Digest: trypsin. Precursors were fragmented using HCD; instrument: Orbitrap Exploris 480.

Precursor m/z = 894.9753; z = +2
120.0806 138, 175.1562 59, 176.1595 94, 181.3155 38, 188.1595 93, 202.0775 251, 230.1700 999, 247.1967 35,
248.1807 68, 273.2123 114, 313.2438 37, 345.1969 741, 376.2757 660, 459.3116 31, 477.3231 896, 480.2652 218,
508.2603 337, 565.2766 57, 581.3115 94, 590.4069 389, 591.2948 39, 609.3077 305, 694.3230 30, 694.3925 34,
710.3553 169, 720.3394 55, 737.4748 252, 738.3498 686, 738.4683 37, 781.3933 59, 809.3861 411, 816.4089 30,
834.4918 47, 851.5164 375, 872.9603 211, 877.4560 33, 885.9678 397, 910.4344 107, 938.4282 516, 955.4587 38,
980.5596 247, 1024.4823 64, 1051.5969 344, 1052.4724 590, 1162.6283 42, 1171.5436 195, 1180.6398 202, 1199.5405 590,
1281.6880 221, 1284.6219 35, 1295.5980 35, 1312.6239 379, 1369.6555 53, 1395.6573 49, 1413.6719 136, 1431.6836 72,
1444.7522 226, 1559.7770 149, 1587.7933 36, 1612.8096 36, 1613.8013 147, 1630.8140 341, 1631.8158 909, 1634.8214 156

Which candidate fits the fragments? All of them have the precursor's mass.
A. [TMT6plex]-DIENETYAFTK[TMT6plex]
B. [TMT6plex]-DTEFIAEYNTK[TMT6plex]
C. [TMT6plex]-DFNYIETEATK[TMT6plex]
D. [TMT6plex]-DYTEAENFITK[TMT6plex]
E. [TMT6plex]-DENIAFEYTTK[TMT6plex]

Answer: D
The b and y ions that match come to 7 for A, 6 for B, 6 for C, 20 for D and 6 for E.

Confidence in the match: high, 99%
What each peak is: 376.2757 is y1, 477.3231 is y2, 590.4069 is y3, 737.4748 is y4, 851.5164 is y5, 980.5596 is y6, 1051.5969 is y7, 1180.6398 is y8, 1281.6880 is y9, 1444.7522 is y10, 345.1969 is b1, 508.2603 is b2, 609.3077 is b3, 738.3498 is b4, 809.3861 is b5, 938.4282 is b6, 1052.4724 is b7, 1199.5405 is b8, 1312.6239 is b9, 1413.6719 is b10, 459.3116 is y2-18, 834.4918 is y5-17, 1162.6283 is y8-18, 591.2948 is b3-18, 720.3394 is b4-18, 1295.5980 is b9-17, 1395.6573 is b10-18, 480.2652 is a2, 581.3115 is a3, 710.3553 is a4, 781.3933 is a5, 910.4344 is a6, 1024.4823 is a7, 1171.5436 is a8, 1284.6219 is a9, 885.9678 is parent-18(2+), 120.0806 is F immonium, 230.1700 is intact tag